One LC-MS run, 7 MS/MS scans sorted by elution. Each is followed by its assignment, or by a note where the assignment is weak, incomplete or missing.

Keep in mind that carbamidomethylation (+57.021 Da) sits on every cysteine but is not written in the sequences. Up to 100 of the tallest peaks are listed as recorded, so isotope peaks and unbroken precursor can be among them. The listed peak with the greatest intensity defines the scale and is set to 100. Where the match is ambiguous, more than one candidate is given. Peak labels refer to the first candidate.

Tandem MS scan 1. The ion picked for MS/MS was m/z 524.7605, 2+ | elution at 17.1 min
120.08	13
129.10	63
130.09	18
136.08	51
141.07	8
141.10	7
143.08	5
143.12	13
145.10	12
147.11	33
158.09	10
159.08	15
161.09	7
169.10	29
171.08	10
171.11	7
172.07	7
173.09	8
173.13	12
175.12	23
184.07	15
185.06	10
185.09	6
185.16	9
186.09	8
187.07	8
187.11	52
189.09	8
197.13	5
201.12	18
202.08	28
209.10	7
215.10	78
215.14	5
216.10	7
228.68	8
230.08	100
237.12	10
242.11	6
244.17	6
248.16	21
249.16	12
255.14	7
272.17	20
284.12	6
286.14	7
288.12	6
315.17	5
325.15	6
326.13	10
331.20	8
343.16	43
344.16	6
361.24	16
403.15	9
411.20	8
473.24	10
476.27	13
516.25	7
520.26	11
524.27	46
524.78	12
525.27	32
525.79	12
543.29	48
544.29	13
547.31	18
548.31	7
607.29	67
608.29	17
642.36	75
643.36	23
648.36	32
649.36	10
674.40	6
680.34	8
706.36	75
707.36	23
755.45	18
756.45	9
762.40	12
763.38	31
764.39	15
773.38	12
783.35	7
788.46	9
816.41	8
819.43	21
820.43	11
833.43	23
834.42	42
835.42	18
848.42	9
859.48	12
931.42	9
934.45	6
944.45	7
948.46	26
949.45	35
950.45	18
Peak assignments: 175.12 = y1 +R; 272.17 = y2 +P; 520.26 = y4 +TM(+15.99); 607.29 = y5 +S; 706.36 = y6 +V; 819.43 = y7 +I; 230.08 = b2 +ND; 343.16 = b3 +I; 158.09 = y1-NH3; 255.14 = y2-NH3; 543.29 = y5-CH4SO; 642.36 = y6-CH4SO; 325.15 = b3-H2O; 326.13 = b3-NH3; 202.08 = a2; 315.17 = a3; 516.25 = parent-NH3 2+; 344.16 = b3 isotope; 544.29 = y5-CH4SO isotope; 608.29 = y5 isotope; 643.36 = y6-CH4SO isotope; 707.36 = y6 isotope
Leading candidate: NDIVSTM(+15.99)PR
Probability: 0.90

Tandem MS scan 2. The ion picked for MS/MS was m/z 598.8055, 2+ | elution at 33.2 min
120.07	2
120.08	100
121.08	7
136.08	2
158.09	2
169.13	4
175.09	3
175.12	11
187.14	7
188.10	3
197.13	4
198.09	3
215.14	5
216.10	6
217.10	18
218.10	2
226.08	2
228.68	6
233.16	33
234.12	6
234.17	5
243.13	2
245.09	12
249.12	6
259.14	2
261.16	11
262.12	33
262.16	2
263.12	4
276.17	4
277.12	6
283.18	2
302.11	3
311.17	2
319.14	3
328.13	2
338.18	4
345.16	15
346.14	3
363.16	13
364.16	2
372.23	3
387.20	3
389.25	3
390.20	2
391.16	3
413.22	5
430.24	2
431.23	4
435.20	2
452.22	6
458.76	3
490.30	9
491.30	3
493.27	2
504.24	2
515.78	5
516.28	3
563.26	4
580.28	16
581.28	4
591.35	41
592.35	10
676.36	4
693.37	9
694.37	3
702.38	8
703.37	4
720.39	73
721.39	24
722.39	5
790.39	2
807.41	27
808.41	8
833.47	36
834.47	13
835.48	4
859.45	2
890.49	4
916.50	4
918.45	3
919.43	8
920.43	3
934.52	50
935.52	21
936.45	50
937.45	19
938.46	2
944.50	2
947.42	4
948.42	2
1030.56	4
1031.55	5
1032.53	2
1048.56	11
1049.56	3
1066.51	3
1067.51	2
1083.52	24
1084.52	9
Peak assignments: 175.12 = y1 +R; 338.18 = y2 +Y; 452.22 = y3 +N; 580.28 = y4 +Q; 693.37 = y5 +L; 807.41 = y6 +N; 936.45 = y7 +E; 1083.52 = y8 +F; 261.16 = b2 +IF; 390.20 = b3 +E; 504.24 = b4 +N; 158.09 = y1-NH3; 435.20 = y3-NH3; 563.26 = y4-NH3; 790.39 = y6-NH3; 918.45 = y7-H2O; 233.16 = a2; 120.08 = immonium F; 136.08 = immonium Y; 121.08 = immonium F isotope; 234.17 = a2 isotope; 581.28 = y4 isotope; 694.37 = y5 isotope; 808.41 = y6 isotope; 937.45 = y7 isotope; 938.46 = y7 2nd isotope; 1084.52 = y8 isotope
Leading candidate: IFENLQNYR
Probability: 0.50
Could also be: LFENLQNYR 0.50
These differ only by I and L, which have the same mass.

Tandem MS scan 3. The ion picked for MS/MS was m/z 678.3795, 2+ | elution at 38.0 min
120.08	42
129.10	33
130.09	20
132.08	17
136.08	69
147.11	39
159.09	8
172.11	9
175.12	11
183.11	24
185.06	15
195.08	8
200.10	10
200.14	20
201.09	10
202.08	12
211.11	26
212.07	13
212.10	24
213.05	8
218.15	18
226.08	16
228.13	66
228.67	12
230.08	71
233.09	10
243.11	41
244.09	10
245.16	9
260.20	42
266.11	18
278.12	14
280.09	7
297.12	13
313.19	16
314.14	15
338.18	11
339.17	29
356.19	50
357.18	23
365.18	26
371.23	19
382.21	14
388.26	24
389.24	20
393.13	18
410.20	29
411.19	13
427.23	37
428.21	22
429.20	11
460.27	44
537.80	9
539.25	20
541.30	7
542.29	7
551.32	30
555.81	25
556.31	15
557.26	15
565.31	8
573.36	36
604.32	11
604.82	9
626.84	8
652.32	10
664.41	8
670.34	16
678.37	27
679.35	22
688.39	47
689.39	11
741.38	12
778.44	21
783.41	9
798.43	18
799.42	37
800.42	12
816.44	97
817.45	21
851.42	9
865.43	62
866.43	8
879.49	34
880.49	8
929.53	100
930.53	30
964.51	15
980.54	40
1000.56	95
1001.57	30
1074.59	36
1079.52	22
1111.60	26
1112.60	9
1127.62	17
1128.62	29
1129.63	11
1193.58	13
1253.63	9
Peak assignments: 147.11 = y1 +K; 260.20 = y2 +L; 389.24 = y3 +E; 460.27 = y4 +A; 573.36 = y5 +I; 688.39 = y6 +D; 816.44 = y7 +Q; 929.53 = y8 +I; 1000.56 = y9 +A; 1128.62 = y10 +Q; 228.13 = b2 +LN; 356.19 = b3 +Q; 427.23 = b4 +A; 129.10 = y1-H2O; 130.09 = y1-NH3; 371.23 = y3-H2O; 798.43 = y7-H2O; 799.42 = y7-NH3; 1111.60 = y10-NH3; 555.81 = y10-H2O 2+; 211.11 = b2-NH3; 338.18 = b3-H2O; 339.17 = b3-NH3; 410.20 = b4-NH3; 200.14 = a2; 678.37 = parent 2+; 172.11 = int(QA-CO); 200.10 = int(QA); 201.09 = int(AE); 243.11 = int(NQ); 244.09 = int(QD); 313.19 = int(QAI); 357.18 = int(IQD); 428.21 = int(AIQD); 429.20 = int(DIAE); 556.31 = y10-H2O 2+ isotope; 689.39 = y6 isotope; 800.42 = y7-NH3 isotope; 817.45 = y7 isotope; 930.53 = y8 isotope; 1001.57 = y9 isotope; 1112.60 = y10-NH3 isotope; 1129.63 = y10 isotope
Leading candidate: LNQAIQDIAELK
Probability: 0.99

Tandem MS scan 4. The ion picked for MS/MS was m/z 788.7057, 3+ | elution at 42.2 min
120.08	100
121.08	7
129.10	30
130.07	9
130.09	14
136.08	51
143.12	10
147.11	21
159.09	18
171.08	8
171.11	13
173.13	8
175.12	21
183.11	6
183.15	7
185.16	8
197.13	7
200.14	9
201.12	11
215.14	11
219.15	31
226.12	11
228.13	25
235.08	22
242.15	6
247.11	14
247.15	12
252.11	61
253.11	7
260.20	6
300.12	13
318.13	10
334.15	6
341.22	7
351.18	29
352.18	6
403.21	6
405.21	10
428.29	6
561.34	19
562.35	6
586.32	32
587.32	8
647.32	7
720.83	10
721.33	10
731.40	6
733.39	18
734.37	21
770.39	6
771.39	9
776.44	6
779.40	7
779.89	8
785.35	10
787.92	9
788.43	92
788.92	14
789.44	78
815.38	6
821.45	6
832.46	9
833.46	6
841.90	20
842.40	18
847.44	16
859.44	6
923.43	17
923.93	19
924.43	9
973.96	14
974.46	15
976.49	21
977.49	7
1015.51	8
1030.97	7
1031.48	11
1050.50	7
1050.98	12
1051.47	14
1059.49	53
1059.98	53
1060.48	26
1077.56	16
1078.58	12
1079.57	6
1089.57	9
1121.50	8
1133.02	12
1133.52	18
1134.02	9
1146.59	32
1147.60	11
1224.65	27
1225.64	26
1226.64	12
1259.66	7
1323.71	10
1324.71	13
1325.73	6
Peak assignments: 175.12 = y1 +R; 405.21 = y3 +TE; 1121.50 = y9; 720.83 = y11 2+ +YR; 785.35 = y12 2+ +E; 841.90 = y13 2+ +L; 923.43 = y14 2+ +Y; 973.96 = y15 2+ +T; 1059.49 = y17 2+ +GN; 1133.02 = y18 2+ +F; 247.15 = b2 +VF; 1030.97 = b17 2+; 252.11 = y4-NH3 2+; 1050.50 = y17-H2O 2+; 1050.98 = y17-NH3 2+; 219.15 = a2; 120.08 = immonium F; 136.08 = immonium Y; 159.09 = immonium W; 121.08 = immonium F isotope; 721.33 = y11 2+ isotope; 842.40 = y13 2+ isotope; 923.93 = y14 2+ isotope; 924.43 = y14 2+ 2nd isotope; 974.46 = y15 2+ isotope; 1031.48 = b17 2+ isotope; 1059.98 = y17 2+ isotope; 1060.48 = y17 2+ 2nd isotope; 1133.52 = y18 2+ isotope; 1134.02 = y18 2+ 2nd isotope
Leading candidate: VFGNTYLEYRPNFGWDTER
Probability: 0.99

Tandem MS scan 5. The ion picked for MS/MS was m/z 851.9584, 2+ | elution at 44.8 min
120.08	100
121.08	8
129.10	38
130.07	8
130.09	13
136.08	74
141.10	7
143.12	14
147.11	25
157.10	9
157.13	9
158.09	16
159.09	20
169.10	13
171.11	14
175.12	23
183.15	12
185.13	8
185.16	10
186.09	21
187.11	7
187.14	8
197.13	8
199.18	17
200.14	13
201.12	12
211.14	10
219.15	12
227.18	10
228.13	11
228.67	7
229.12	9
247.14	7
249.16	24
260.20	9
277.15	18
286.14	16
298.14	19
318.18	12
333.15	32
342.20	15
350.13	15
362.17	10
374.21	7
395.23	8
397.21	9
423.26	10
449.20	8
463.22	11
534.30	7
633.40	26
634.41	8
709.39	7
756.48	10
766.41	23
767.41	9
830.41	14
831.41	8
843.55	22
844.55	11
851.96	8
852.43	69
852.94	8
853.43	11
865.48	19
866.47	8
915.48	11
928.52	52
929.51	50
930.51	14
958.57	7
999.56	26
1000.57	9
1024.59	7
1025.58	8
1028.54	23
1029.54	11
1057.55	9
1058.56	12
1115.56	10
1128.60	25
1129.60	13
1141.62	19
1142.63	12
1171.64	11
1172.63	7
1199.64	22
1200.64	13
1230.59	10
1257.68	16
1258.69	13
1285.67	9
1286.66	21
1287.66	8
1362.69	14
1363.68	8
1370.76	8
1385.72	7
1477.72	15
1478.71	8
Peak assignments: 147.11 = y1 +K; 395.23 = y3 +TF; 709.39 = y7; 766.41 = y8 +G; 865.48 = y9 +V; 1028.54 = y10 +Y; 1141.62 = y11 +L; 157.10 = b2 +VG; 286.14 = b3 +E; 449.20 = b4 +Y; 130.09 = y1-NH3; 277.15 = y2-NH3; 534.30 = y5-NH3; 129.10 = a2; 851.96 = parent 2+; 350.13 = int(GEY); 463.22 = int(GEYI); 120.08 = immonium F; 136.08 = immonium Y; 121.08 = immonium F isotope; 767.41 = y8 isotope; 1029.54 = y10 isotope; 1142.63 = y11 isotope
Leading candidate: VGEYILYVGGTGVTFK
Probability: 0.99

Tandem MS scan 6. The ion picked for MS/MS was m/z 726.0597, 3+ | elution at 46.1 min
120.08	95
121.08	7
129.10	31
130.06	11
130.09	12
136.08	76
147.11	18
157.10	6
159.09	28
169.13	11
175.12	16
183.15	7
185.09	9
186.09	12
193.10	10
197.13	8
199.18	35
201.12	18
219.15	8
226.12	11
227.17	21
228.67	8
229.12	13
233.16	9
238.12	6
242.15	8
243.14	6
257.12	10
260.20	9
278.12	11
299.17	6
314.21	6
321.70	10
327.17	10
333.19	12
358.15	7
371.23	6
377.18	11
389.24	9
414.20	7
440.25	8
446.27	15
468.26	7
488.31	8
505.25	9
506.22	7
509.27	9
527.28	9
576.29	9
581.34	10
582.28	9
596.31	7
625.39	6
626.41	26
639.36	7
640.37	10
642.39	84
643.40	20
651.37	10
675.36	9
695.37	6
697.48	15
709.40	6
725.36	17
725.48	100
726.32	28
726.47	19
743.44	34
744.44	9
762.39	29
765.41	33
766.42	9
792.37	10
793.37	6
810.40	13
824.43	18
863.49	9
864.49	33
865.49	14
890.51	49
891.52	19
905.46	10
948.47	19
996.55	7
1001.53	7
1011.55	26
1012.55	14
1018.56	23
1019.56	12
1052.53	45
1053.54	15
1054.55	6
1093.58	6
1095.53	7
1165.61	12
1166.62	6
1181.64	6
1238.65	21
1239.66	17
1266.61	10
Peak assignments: 147.11 = y1 +K; 260.20 = y2 +I; 389.24 = y3 +E; 488.31 = y4 +V; 651.37 = y5 +Y; 765.41 = y6 +N; 864.49 = y7 +V; 1011.55 = y8 +F; 243.14 = b2 +KN; 468.26 = b4 +PQ; 581.34 = b5 +L; 709.40 = b6 +Q; 824.43 = b7 +D; 1052.53 = b9 +LD; 1165.61 = b10 +I; 129.10 = y1-H2O; 130.09 = y1-NH3; 371.23 = y3-H2O; 226.12 = b2-NH3; 377.18 = int(VNY); 506.22 = int(NYVE); 695.37 = int(PQLQDL); 120.08 = immonium F; 136.08 = immonium Y; 121.08 = immonium F isotope; 766.42 = y6 isotope; 865.49 = y7 isotope; 1012.55 = y8 isotope; 1053.54 = b9 isotope; 1054.55 = b9 2nd isotope; 1166.62 = b10 isotope
Leading candidate: KNPQLQDLDIFVNYVEIK
Probability: 0.99

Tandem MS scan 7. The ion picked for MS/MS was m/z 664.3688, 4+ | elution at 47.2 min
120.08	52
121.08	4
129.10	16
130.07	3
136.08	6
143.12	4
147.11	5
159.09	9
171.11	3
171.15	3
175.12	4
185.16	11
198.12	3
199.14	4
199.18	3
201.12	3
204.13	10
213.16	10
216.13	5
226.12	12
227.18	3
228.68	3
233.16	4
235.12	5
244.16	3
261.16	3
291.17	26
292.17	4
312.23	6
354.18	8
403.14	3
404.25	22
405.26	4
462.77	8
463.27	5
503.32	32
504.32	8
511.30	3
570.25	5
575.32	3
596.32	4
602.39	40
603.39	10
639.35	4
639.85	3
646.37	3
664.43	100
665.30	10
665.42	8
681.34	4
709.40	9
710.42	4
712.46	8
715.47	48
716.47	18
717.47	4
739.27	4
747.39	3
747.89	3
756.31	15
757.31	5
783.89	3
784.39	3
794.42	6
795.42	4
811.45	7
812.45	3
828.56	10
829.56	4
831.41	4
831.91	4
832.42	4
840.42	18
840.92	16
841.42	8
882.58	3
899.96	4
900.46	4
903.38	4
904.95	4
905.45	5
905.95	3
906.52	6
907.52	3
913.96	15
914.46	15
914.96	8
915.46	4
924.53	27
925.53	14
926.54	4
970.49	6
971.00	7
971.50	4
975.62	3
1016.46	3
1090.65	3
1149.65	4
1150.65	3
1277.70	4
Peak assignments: 147.11 = y1 +K; 204.13 = y2 +G; 291.17 = y3 +S; 404.25 = y4 +L; 503.32 = y5 +V; 602.39 = y6 +V; 715.47 = y7 +L; 828.56 = y8 +I; 975.62 = y9 +F; 1090.65 = y10 +D; 216.13 = b2 +SK; 811.45 = b7; 924.53 = b8 +L; 462.77 = b8 2+; 511.30 = b9 2+ +P; 575.32 = b10 2+ +Q; 1277.70 = b11 +Q; 639.35 = b11 2+; 747.39 = b13 2+ +TD; 840.42 = b15 2+ +AD; 913.96 = b16 2+ +F; 970.49 = b17 2+ +I; 129.10 = y1-H2O; 198.12 = b2-H2O; 646.37 = b6-H2O; 794.42 = b7-NH3; 906.52 = b8-H2O; 831.41 = b15-H2O 2+; 831.91 = b15-NH3 2+; 904.95 = b16-H2O 2+; 905.45 = b16-NH3 2+; 171.15 = int(VV-CO); 185.16 = int(LV-CO); 199.14 = int(VV); 199.18 = int(IL-CO); 201.12 = int(LS); 213.16 = int(LV); 226.12 = int(PQ); 227.18 = int(IL); 233.16 = int(IF-CO); 235.12 = int(PH); 261.16 = int(IF); 312.23 = int(LVV); 354.18 = int(PQQ); 403.14 = int(TDAD); 570.25 = int(PQQTD); 596.32 = int(PHTIF); 709.40 = int(PHTIFL); 120.08 = immonium F; 121.08 = immonium F isotope; 292.17 = y3 isotope; 405.26 = y4 isotope; 463.27 = b8 2+ isotope; 504.32 = y5 isotope; 603.39 = y6 isotope; 639.85 = b11 2+ isotope; 716.47 = y7 isotope; 747.89 = b13 2+ isotope; 795.42 = b7-NH3 isotope; 812.45 = b7 isotope; 829.56 = y8 isotope; 832.42 = b15-NH3 2+ isotope; 840.92 = b15 2+ isotope; 841.42 = b15 2+ 2nd isotope; 905.95 = b16-NH3 2+ isotope; 907.52 = b8-H2O isotope; 914.46 = b16 2+ isotope; 914.96 = b16 2+ 2nd isotope; 915.46 = b16 2+ 3rd isotope; 925.53 = b8 isotope; 926.54 = b8 2nd isotope; 971.00 = b17 2+ isotope; 971.50 = b17 2+ 2nd isotope
Leading candidate: SKPHTIFLPQQTDADFILVVLSGK
Probability: 0.99

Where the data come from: Digestion: trypsin. Acquisition: HCD on Q Exactive HF.